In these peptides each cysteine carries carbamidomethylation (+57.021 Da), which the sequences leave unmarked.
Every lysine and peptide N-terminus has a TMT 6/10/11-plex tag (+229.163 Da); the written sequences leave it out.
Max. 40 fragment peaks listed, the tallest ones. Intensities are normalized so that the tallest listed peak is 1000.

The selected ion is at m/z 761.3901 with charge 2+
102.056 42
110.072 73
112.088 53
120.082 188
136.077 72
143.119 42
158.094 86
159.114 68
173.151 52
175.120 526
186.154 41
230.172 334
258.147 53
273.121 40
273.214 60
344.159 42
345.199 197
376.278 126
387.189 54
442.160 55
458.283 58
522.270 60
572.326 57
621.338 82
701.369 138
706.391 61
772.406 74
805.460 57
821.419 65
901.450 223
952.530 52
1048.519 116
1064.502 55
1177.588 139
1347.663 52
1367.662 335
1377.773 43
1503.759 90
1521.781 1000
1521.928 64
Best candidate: DLNEAEFLADR
Posterior probability: 0.99
PTMs: only the fixed ones | Chemical formula: C63[13C]4H105N16[15N]O23 | Theoretical neutral mass: 1520.7674 Da | Precursor error: -1.1 ppm | Intensity explained: 71% | Cleavages seen: 8 of 10 | From protein: GTP-binding protein (H16_A0193, Q0KF76) | Protein positions: 129-139 | Protein's organism: Cupriavidus necator | Order taken from the database: L8-D10
Labelled peaks:
1521.781  prec
175.120  y1
230.172  tag ion
901.450  b6
345.199  b1
120.082  immonium F
1177.588  y10
701.369  b4
1048.519  b7
158.094  y1-NH3
621.338  y5
772.406  b5
821.419  y7
458.283  b2
572.326  b3
1064.502  y9
112.088  immonium R-NH3
1347.663  b10
102.056  immonium E
344.159  y3-NH3
273.121  y2-NH3

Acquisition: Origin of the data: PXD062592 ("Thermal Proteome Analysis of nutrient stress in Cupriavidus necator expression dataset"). The origin of the sample is Cupriavidus necator H16. Conditions of this sample: strain: H16; material: cells. Protein cleavage by trypsin. MS instrument: Q Exactive. Where isotope peaks gave a fragment's charge, it was converted to its singly charged m/z.